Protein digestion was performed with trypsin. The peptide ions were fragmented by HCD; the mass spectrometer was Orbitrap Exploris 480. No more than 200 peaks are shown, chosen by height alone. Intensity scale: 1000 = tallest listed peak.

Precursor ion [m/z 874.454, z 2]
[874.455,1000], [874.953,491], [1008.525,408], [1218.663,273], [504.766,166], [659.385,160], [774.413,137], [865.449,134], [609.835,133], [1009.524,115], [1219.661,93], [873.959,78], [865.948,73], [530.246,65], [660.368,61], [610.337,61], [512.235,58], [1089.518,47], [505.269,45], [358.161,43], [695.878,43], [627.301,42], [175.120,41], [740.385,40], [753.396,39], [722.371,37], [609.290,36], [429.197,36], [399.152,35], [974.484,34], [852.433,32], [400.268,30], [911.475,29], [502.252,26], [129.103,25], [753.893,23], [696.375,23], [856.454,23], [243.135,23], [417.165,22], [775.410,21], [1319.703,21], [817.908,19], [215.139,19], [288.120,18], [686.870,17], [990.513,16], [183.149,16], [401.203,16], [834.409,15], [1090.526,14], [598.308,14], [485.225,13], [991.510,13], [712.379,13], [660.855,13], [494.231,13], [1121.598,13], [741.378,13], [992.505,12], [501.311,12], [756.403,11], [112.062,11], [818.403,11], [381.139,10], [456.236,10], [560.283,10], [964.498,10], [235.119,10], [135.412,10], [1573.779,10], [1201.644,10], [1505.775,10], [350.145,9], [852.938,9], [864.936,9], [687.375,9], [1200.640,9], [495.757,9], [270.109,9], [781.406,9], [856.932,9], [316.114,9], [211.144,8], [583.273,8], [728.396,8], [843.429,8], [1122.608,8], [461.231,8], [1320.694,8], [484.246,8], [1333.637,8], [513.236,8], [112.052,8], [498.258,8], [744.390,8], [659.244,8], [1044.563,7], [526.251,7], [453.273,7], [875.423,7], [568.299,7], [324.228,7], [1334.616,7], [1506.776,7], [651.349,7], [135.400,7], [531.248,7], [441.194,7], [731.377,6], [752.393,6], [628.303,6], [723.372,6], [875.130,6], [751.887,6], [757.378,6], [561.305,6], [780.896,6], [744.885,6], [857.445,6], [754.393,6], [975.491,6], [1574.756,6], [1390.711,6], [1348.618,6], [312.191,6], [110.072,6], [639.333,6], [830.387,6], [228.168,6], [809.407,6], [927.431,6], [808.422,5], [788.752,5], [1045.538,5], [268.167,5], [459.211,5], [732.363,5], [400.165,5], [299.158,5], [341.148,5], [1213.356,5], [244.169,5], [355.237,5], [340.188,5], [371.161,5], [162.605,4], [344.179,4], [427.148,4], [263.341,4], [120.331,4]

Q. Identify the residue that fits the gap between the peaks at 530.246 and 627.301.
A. Peak-to-peak difference 97.055; matches proline (P), residue mass 97.053.

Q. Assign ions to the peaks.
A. 175.12 is y1 +R, 400.27 is y3 +PK, 501.31 is y4 +T, 659.39 is y6 +GT, 774.41 is y7 +D, 911.48 is y8 +H, 456.24 is y8^2, 1008.53 is y9 +P, 504.77 is y9^2, 1121.60 is y10 +I, 561.31 is y10^2, 1218.66 is y11 +P, 609.84 is y11^2, 1319.70 is y12 +T, 660.37 is y12^2, 695.88 is y13^2 +A, 1505.78 is y14 +D, 753.40 is y14^2, 817.91 is y15^2 +E, 243.14 is b2 +IE, 358.16 is b3 +D, 429.20 is b4 +A, 530.25 is b5 +T, 627.30 is b6 +P, 740.39 is b7 +I, 974.48 is b9 +PH, 1089.52 is b10 +D, 1348.62 is b13 +GTT, 1573.78 is b15 +PK, 756.40 is y7-H2O, 757.38 is y7-NH3, 990.51 is y9-H2O, 495.76 is y9-H2O^2, 1200.64 is y11-H2O, 1201.64 is y11-NH3, 651.35 is y12-H2O^2, 686.87 is y13-H2O^2, 744.39 is y14-H2O^2, 809.41 is y15-NH3^2, 512.24 is b5-H2O, 609.29 is b6-H2O, 722.37 is b7-H2O, 215.14 is a2, 401.20 is a4, 502.25 is a5, 865.45 is parent-H2O^2, 874.46 is parent^2, 183.15 is PI-CO internal, 211.14 is PI internal, 235.12 is PH internal, 270.11 is DAT-H2O internal, 288.12 is DAT internal, 312.19 is TPI internal, 316.11 is EDA internal, 350.15 is PHD internal, 417.17 is EDAT internal, 560.28 is PIPHD internal, 110.07 is immonium H, 505.27 is y9^2 iso1, 513.24 is b5-H2O iso1, 531.25 is b5 iso1, 610.34 is y11^2 iso1, 628.30 is b6 iso1, 687.38 is y13-H2O^2 iso1, 696.38 is y13^2 iso1, 723.37 is b7-H2O iso1, 753.89 is y14^2 iso1, 754.39 is y14^2 iso2, 775.41 is y7 iso1, 818.40 is y15^2 iso1, 865.95 is parent-H2O^2 iso1, 874.95 is parent^2 iso1, 975.49 is b9 iso1, 991.51 is y9-H2O iso1, 992.51 is y9-H2O iso2, 1009.52 is y9 iso1, 1090.53 is b10 iso1, 1122.61 is y10 iso1, 1219.66 is y11 iso1, 1506.78 is y14 iso1

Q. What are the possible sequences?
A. IEDATPIPHDGTTPKR
P(correct): 99%